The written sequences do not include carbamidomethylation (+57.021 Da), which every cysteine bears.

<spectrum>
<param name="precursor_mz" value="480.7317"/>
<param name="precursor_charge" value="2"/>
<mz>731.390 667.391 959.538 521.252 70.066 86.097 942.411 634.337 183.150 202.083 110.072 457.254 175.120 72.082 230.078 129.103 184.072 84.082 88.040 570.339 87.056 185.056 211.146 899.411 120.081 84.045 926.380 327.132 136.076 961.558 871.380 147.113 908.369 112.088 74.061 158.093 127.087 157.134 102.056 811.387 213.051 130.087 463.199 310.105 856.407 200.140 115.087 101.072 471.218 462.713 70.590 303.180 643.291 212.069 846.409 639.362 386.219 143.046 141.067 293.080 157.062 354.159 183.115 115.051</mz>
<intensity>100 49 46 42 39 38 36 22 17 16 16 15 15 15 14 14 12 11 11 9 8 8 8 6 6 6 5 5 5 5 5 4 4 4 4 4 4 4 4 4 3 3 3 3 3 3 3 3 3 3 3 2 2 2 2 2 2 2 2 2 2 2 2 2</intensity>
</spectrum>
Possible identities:
1. NDPLAM(ox)QR - almost certain, 99%
Calculated monoisotopic mass: 959.4495 Da; Explained intensity: 63%; Cleavages seen: 6 of 7; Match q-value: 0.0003; Species: Enterobacter cloacae; Measured neutral mass: 959.449 Da
Fragment ions: 175.120 is y1+ | 303.180 is y2+ | 521.252 is y4+ | 634.337 is y5+ | 731.390 is y6+ | 846.409 is y7+ | 230.078 is b2+ | 327.132 is b3+ | 158.093 is y1-NH3+ | 386.219 is y3-CH4SO+ | 457.254 is y4-CH4SO+ | 570.339 is y5-CH4SO+ | 667.391 is y6-CH4SO+ | 212.069 is b2-H2O+ | 213.051 is b2-NH3+ | 310.105 is b3-NH3+ | 87.056 is a1+ | 202.083 is a2+ | 183.150 is internal-PL-CO | 211.146 is internal-PL | 70.066 is P immonium | 84.045 is Q-NH3 immonium | 86.097 is L/I immonium | 88.040 is D immonium | 101.072 is Q immonium | 112.088 is R-NH3 immonium

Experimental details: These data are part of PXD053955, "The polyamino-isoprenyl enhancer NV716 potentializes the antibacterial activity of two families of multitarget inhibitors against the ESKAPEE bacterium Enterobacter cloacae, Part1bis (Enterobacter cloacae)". The sample was sourced from Enterobacter cloacae. The study tests whether the membrane-permeabilizing enhancer NV716 lets oxadiazolone (OX) and cyclipostin/cyclophostin (CyC) inhibitors act on Enterobacter cloacae. It identifies their protein targets by click-chemistry activity-based protein profiling. Cultures were treated with alkyne probes iBPyneOX or CyC32yne plus NV716, or DMSO plus NV716 as the control. Biotin-clicked proteins were enriched on streptavidin and compared by label-free quantification. The proteins were cleaved with trypsin. Mass spectrometer: Q Exactive Plus. Note that fragments of known charge are reported as if singly charged.